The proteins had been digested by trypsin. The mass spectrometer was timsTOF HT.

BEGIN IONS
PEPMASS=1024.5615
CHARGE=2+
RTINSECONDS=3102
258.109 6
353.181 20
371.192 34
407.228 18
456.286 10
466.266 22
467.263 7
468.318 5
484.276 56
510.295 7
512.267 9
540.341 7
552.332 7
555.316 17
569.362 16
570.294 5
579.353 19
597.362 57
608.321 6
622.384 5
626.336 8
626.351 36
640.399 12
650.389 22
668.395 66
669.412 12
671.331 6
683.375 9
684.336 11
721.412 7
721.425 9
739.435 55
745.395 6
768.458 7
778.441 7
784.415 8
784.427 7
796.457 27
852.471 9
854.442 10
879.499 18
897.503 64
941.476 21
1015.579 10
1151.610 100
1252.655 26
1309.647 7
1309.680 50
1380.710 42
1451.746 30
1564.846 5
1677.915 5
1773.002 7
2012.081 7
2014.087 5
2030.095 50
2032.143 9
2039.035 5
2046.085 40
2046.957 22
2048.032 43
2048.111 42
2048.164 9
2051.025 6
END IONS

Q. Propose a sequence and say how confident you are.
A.
1. EQILLAAGTPISGINYYPK | 99%

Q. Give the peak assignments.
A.
y3	407.23
y4	570.29
y5	684.34
y7	854.44
y8	941.48
y10	1151.61
y11	1252.66
y12	1309.68
y13	1380.71
y14	1451.75
y15	1564.85
y16	1677.92
b2	258.11
b3	371.19
b4	484.28
b5	597.36
b6	668.40
b7	739.44
b8	796.46
b9	897.50
y17-H2O	1773.00
b3-H2O	353.18
b4-H2O	466.27
b5-H2O	579.35
b6-H2O	650.39
b7-H2O	721.43
b8-H2O	778.44
b9-H2O	879.50
a5	569.36
a6	640.40
a8	768.46
p	2048.11
internal QILL	468.32

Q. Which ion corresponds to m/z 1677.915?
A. At m/z 1677.915 the ion is y16, which denotes the last 16 residues (LLAAGTPISGINYYPK), charge 1+.

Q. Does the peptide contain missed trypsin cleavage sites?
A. None were missed.

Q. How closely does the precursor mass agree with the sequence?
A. The error is +4.6 ppm, given a calculated m/z of 1024.5568.

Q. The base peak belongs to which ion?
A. That's y10 at m/z 1151.610, in other words the last 10 residues (PISGINYYPK), charge 1+.